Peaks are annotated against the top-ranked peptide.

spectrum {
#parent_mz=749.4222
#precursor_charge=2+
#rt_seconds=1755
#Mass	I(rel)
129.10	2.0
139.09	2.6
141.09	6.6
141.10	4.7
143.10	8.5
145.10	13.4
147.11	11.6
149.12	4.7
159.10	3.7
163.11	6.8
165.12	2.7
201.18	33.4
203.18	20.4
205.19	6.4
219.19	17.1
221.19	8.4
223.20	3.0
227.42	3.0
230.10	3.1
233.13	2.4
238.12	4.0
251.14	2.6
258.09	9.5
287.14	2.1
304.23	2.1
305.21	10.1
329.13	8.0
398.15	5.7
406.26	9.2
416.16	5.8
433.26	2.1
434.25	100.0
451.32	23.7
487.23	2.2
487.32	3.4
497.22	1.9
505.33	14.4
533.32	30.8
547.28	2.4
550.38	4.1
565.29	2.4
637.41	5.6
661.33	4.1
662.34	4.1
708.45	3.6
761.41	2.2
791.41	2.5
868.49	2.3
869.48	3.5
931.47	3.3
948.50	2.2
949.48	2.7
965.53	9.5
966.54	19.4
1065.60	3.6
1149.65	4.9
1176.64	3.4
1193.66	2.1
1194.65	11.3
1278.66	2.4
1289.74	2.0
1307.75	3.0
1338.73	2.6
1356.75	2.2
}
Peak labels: 451.32 [y1], 550.38 [y2], 637.41 [y3], 708.45 [y4], 868.49 [y5], 965.53 [y6], 434.25 [b1], 533.32 [b2], 948.50 [y6-NH3], 406.26 [a1], 505.33 [a2], 230.10 [int PC(+57.02)-CO], 258.09 [int PC(+57.02)], 416.16 [int PC(+57.02)AS], 305.21 [cleaved tag]
First choice: (+304.21)-EVPC(+57.02)ASVK(+304.21)
Confidence: probable, 90%
Mods: an iTRAQ 8-plex tag on the N-terminus, carbamidomethylation on C4 and an iTRAQ 8-plex tag on K8
Elemental formula: C51[13C]14H112N16[15N]2O19S
Theoretical neutral mass: 1496.8482 Da
Intensity explained: 46%
Cleavages seen: 7 of 7
Protein: Complement component C7 (C7, A0A452EW20)
Residues: 430-437
Protein's organism: Capra hircus

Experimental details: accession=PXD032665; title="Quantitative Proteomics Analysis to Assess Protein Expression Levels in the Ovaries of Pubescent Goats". The sample was sourced from Capra hircus. Conditions of this sample: strain: Anhui white goat; material: ovary; itraq mix: prepubertal and pubertal ovaries. For digestion, trypsin was used. The data come from Q Exactive HF.